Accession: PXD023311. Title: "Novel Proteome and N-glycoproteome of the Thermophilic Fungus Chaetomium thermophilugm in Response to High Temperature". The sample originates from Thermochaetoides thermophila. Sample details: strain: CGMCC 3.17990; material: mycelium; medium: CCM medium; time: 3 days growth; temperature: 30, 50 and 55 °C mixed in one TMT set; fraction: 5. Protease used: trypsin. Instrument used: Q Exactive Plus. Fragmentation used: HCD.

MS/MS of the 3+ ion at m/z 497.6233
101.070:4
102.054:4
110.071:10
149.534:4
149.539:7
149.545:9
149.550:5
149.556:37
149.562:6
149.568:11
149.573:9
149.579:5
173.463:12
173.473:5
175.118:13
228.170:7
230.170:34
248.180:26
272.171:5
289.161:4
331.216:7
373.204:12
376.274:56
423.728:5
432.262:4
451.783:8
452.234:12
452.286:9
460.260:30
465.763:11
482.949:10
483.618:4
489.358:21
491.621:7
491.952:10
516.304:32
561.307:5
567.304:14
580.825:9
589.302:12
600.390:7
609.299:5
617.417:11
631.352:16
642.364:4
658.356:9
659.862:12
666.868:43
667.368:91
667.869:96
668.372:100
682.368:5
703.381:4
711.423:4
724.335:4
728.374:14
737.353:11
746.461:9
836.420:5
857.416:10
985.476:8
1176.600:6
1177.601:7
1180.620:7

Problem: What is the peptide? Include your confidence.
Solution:
1. (+229.16)-TEEREQIK(+229.16), 99%

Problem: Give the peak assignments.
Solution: 376.27 = y1, 230.17 = intact tag, 516.30 = y6++, 460.26 = b2, 489.36 = y2, 728.37 = b4-NH3, 373.20 = b4++, 589.30 = b3, 617.42 = y3, 857.42 = b5-NH3, 491.95 = precursor-H2O+++ 13C, 452.29 = y5++ 13C, 580.83 = y7++, 746.46 = y4, 451.78 = y5++, 985.48 = b6-NH3, 331.22 = b1, 491.62 = precursor-H2O+++, 600.39 = y3-NH3, 561.31 = a3, 101.07 = immonium Q, 102.05 = immonium E, 432.26 = a2

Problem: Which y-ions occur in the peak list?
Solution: y1, y2, y3, y4, y5, y6 and y7.